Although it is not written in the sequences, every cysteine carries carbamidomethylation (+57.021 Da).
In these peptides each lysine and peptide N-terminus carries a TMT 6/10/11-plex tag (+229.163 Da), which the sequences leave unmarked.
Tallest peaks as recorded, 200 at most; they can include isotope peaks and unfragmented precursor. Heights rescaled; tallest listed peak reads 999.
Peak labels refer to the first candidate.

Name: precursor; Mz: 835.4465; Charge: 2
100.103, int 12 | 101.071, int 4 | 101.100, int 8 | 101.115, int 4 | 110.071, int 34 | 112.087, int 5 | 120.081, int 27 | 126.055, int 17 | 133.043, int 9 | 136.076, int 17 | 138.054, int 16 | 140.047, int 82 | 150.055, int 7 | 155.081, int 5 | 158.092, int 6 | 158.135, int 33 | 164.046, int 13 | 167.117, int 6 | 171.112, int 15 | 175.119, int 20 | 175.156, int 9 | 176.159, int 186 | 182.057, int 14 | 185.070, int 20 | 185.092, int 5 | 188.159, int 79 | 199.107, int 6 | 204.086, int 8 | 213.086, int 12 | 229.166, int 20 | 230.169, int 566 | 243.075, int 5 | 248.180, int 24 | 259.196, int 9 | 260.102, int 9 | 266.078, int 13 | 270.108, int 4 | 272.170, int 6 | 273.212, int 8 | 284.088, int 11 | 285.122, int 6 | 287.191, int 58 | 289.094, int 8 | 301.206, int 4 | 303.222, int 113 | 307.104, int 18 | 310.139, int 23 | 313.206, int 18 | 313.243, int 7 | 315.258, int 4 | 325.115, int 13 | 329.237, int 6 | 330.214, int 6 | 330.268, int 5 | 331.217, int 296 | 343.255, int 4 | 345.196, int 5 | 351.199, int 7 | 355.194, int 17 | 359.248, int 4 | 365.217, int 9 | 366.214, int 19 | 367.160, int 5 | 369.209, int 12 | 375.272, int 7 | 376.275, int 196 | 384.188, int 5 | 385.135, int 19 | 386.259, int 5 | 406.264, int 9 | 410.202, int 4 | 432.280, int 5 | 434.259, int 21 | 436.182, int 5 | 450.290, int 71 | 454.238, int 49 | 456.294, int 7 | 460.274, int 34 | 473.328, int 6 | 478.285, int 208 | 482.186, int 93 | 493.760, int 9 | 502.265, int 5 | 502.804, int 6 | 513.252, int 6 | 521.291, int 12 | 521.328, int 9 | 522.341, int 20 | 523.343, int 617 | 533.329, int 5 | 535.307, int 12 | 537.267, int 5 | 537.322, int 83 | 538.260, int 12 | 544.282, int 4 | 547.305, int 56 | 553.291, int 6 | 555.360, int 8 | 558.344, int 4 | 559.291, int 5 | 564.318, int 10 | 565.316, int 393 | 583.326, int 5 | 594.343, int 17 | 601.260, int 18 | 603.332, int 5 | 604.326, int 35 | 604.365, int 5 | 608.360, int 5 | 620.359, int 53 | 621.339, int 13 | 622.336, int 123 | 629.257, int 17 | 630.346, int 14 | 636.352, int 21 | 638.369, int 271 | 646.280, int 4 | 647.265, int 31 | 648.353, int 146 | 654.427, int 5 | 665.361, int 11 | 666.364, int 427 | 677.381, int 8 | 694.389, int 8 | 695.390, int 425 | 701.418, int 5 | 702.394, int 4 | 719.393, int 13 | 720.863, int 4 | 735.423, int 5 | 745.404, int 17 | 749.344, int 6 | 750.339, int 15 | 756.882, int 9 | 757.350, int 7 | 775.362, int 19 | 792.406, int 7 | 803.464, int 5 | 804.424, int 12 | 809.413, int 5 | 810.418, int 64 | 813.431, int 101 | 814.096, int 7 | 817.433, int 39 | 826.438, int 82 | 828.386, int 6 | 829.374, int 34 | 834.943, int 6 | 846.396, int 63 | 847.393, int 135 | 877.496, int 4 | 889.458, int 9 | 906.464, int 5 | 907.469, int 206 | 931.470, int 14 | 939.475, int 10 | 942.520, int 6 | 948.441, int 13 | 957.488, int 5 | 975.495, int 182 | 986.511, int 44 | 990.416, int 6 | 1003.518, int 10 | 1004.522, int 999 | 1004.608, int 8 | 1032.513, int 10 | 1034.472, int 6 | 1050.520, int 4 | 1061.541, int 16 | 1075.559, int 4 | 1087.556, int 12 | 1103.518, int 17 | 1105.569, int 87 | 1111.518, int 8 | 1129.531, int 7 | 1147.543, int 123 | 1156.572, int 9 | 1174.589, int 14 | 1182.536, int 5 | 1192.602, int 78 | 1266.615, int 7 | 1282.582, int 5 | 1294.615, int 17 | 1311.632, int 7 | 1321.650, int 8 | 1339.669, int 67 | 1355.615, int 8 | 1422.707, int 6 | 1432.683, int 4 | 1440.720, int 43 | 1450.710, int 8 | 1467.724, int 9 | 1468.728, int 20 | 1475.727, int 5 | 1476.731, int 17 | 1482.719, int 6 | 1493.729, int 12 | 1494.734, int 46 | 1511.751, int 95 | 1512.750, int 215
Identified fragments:
376.275  y1
523.343  y2
638.369  y3
695.390  y4
810.418  y5
907.469  y6
454.238  y6²⁺
1004.522  y7
1105.569  y8
553.291  y8²⁺
1192.602  y9
1339.669  y10
331.217  b1
478.285  b2
565.316  b3
666.364  b4
975.495  b7
1032.513  b8
1147.543  b9
1294.615  b10
359.248  y1-NH3
620.359  y3-H2O
621.339  y3-NH3
677.381  y4-H2O
792.406  y5-H2O
889.458  y6-H2O
986.511  y7-H2O
493.760  y7-H2O²⁺
1087.556  y8-H2O
544.282  y8-H2O²⁺
1174.589  y9-H2O
1321.650  y10-H2O
460.274  b2-H2O
547.305  b3-H2O
648.353  b4-H2O
745.404  b5-H2O
957.488  b7-H2O
1129.531  b9-H2O
303.222  a1
450.290  a2
537.322  a3
1266.615  a10
826.438  p-H2O²⁺
171.112  internal TP-CO
185.092  internal PD-CO
199.107  internal TP
213.086  internal PD
270.108  internal PDG
310.139  internal PPD
367.160  internal PPDG
385.135  internal PDGD
482.186  internal PPDGD
629.257  internal PPDGDF
120.081  imm(F)
230.169  whole tag
Possible sequences:
1) TFSTPPDGDFK, probability 99%
Chemical formula: C71[13C]8H118N14[15N]2O23
Explained intensity: 71%
Cleavages seen: 10 of 10
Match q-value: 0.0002
Protein: 2-oxoglutarate dehydrogenase complex component E1 (NEMVEDRAFT_v1g189628, A7SGK7)
Position in protein: 553-563

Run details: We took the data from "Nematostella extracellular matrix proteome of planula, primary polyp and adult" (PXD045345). The specimen is from Nematostella vectensis. Experimental condition: material: decellularized mesoglea (extracellular matrix). Enzymatic digestion was performed using trypsin. Acquisition was done on Q Exactive.